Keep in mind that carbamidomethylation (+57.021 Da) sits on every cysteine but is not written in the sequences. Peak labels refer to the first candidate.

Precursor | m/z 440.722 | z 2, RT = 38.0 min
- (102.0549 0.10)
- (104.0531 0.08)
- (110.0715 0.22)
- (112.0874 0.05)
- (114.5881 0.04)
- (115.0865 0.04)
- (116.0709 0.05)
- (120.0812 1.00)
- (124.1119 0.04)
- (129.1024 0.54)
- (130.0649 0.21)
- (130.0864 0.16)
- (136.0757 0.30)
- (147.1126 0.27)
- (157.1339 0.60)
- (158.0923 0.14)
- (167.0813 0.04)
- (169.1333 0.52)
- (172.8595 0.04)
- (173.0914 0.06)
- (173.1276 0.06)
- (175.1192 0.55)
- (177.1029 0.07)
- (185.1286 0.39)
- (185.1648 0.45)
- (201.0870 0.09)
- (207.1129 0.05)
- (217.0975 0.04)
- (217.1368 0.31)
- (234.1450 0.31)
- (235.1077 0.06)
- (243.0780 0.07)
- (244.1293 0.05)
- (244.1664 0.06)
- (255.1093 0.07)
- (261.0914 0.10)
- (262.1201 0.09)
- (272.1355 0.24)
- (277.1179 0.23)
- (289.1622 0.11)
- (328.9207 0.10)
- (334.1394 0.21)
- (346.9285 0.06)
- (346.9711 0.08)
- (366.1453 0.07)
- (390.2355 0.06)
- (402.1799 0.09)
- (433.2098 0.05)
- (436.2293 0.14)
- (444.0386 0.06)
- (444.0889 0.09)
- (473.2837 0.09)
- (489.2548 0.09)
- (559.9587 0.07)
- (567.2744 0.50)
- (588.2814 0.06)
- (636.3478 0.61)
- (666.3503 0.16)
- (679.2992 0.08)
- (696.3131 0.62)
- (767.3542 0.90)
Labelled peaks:
120.0812  Imm-F
767.3542  y6
696.3131  y5
157.1339  a2
175.1192  y1
567.2744  y4
185.1286  b2
272.1355  y2-NH3
436.2293  y3
158.0923  y1-NH3
289.1622  y2
261.0914  internal-EM
102.0549  Imm-E
262.1201  internal-FN
201.0870  internal-AE
104.0531  Imm-M
243.0780  internal-EM-H2O
173.0914  internal-AE-CO
112.0874  Imm-R-NH3
Matches:
  LAEMFNR, 0.99
Modifications: none; Elemental formula: C38H61N11O11S; Explained intensity: 48%; Precursor neutral mass: 879.429 Da

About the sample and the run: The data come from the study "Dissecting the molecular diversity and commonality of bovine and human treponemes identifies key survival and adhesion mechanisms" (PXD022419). Sample details: material: cell pellet. Proteolysis: trypsin. Measurements were performed with Q Exactive as the instrument.